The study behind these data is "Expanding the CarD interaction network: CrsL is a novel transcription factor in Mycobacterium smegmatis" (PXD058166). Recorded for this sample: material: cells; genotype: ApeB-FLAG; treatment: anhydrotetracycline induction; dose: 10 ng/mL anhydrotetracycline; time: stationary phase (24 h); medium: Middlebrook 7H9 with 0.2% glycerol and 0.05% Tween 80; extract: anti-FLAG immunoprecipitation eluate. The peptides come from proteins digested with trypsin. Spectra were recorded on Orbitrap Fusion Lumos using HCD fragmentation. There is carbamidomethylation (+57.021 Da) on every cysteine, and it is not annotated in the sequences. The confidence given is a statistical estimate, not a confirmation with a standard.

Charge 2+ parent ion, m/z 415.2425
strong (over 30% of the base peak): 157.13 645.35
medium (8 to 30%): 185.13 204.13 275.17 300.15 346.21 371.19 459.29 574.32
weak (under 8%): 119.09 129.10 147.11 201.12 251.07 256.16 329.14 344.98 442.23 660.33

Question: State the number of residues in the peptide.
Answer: Length: 9 residues.

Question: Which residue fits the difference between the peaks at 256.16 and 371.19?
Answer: That is a gap of 115.03, so it matches aspartate (D) (residue mass 115.03).

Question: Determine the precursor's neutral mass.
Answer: Take the m/z, subtract 1.00728, multiply what remains by 2, and you get 828.470 Da.

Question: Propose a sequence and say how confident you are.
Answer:
1) AIADIAAGK 99%

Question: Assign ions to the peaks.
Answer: 129.10 -> y1-H2O | 147.11 -> y1 | 157.13 -> a2 | 185.13 -> b2 | 204.13 -> y2 | 256.16 -> b3 | 275.17 -> y3 | 300.15 -> int(IAD) | 346.21 -> y4 | 371.19 -> b4 | 459.29 -> y5 | 574.32 -> y6 | 645.35 -> y7